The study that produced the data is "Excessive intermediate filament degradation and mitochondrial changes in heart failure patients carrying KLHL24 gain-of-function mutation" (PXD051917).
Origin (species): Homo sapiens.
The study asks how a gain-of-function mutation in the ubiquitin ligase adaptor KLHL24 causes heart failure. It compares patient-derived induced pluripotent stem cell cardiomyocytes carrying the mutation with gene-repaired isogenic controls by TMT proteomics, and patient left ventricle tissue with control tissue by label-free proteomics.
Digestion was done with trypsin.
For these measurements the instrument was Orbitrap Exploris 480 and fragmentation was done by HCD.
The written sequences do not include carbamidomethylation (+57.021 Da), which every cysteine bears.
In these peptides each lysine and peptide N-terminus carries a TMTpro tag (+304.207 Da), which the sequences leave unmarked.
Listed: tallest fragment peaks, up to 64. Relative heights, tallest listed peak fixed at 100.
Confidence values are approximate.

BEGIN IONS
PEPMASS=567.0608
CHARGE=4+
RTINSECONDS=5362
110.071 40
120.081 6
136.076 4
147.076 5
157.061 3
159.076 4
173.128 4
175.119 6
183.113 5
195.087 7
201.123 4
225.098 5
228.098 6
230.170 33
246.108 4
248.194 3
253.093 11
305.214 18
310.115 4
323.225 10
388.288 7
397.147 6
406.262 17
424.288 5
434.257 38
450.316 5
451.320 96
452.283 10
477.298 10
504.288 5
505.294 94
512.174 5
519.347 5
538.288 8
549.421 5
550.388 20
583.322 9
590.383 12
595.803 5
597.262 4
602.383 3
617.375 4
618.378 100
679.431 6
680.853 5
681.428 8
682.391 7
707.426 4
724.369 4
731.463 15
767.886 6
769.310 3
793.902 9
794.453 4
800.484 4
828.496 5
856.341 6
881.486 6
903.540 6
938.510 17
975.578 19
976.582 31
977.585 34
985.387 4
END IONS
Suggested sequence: EALLSSAVDHGSDEVK - high
Chemical formula: C85[13C]14H163N21[15N]4O34 | Error: -0.2 ppm | Bond coverage: 14 of 15 | Neutral mass: 2264.214 Da | Order taken from the database: A7-V8
What each peak is: {"451.320": "y1+", "550.388": "y2+", "679.431": "y3+", "794.453": "y4+", "881.486": "y5+", "938.510": "y6+", "538.288": "y7++", "595.803": "y8++", "680.853": "y10++", "724.369": "y11++", "767.886": "y12++", "434.257": "b1+", "505.294": "b2+", "618.378": "b3+", "731.463": "b4+", "793.902": "b13++", "800.484": "b5-H2O+", "406.262": "a1+", "477.298": "a2+", "590.383": "a3+", "159.076": "int. SA", "173.128": "int. LS-CO", "183.113": "int. LS-H2O", "195.087": "int. HG", "201.123": "int. LS", "225.098": "int. DH-CO", "228.098": "int. SSA-H2O", "246.108": "int. SSA", "253.093": "int. DH", "310.115": "int. DHG", "397.147": "int. DHGS", "110.071": "imm. H", "305.214": "intact tag"}